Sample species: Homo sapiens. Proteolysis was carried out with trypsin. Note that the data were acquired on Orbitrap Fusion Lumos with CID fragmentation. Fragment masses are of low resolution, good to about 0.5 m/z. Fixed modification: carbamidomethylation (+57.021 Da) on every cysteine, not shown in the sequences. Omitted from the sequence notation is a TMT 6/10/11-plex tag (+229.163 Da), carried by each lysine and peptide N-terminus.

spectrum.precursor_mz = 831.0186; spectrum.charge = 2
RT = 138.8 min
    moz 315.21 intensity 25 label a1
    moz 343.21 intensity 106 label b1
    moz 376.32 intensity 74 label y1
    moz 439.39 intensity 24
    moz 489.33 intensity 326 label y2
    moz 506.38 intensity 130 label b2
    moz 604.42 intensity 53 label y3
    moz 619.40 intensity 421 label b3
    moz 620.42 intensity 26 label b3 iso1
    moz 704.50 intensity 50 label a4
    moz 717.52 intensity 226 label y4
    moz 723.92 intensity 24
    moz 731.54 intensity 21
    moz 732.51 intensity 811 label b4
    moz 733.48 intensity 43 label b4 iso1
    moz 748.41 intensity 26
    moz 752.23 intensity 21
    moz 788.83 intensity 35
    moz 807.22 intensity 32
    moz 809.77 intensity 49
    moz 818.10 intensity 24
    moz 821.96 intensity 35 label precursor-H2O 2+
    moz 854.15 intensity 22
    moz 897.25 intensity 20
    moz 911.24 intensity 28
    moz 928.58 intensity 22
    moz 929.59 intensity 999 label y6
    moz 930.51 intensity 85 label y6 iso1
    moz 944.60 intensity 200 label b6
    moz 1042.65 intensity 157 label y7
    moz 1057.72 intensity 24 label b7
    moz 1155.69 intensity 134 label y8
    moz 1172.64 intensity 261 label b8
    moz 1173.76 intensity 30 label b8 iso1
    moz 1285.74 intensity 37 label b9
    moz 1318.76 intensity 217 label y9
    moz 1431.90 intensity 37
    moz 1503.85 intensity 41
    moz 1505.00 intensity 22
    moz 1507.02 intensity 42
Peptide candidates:
- IYLIPDIDLK: 0.99
Chemical formula: C74[13C]8H135N13[15N]2O20 | Mass error: +0.6 ppm | Bond coverage: 8 of 9 | Observed mass: 1660.023 Da | Cleavage: one end was not made by the enzyme | Order not shown by the fragments: P5-D6